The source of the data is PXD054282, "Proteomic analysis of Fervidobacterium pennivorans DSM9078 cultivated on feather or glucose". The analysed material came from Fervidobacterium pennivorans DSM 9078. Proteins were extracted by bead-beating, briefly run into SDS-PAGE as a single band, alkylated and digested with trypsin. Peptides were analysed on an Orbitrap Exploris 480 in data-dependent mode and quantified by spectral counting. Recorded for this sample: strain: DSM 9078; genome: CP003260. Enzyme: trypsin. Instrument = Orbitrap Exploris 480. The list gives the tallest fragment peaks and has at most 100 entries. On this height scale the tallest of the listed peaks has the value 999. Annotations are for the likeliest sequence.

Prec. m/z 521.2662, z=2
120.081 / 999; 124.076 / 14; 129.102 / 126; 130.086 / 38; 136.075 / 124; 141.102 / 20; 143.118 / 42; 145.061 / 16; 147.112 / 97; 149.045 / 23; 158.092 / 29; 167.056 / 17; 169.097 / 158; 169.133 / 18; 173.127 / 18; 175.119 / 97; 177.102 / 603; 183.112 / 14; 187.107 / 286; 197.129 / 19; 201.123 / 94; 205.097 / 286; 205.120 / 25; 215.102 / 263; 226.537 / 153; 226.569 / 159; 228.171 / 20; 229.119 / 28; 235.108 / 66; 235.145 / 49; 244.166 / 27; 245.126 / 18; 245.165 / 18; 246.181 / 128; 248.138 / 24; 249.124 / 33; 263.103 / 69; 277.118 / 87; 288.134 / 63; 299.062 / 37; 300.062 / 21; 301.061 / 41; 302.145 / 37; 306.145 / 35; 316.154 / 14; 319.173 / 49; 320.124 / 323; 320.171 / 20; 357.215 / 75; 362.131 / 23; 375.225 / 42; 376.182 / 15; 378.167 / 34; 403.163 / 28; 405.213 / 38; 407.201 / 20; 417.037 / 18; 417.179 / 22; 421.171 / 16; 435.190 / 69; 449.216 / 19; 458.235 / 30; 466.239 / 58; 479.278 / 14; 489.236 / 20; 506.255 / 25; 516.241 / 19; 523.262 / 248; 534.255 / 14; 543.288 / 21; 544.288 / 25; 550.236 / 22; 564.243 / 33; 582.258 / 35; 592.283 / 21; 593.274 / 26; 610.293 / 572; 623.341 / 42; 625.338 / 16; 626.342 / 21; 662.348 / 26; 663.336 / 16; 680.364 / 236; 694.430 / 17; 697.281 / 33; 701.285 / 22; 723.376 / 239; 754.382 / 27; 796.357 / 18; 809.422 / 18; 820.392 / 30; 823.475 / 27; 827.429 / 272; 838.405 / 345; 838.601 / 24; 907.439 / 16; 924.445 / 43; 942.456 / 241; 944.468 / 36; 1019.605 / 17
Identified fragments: 147.11 is y1 +K | 246.18 is y2 +V | 375.23 is y3 +E | 623.34 is y5 +TF | 680.36 is y6 +G | 827.43 is y7 +F | 942.46 is y8 +D | 215.10 is b2 +VD | 796.36 is b7 | 129.10 is y1-H2O | 130.09 is y1-NH3 | 228.17 is y2-H2O | 357.22 is y3-H2O | 662.35 is y6-H2O | 663.34 is y6-NH3 | 809.42 is y7-H2O | 405.21 is y7-H2O²⁺ | 924.45 is y8-H2O | 187.11 is a2 | 288.13 is FGT-H2O internal | 306.15 is FGT internal | 320.12 is DFG internal | 378.17 is TFE internal | 421.17 is DFGT internal | 435.19 is GTFE internal | 120.08 is immonium F
Peptide candidates:
  VDFGTFEVK (99%)
Molecular formula: C49H72N10O15
Intensity explained: 43%
Cleavages seen: 7 of 8
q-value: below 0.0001
Protein: Bacterial nucleoid DNA-binding protein (Ferpe_0009, H9U9H9)
Location: 45-53
Organism: Fervidobacterium pennivorans
Precursor neutral mass: 1040.518 Da
Termini: one end was not made by the enzyme
Order not fixed by the main ion series: T5-F6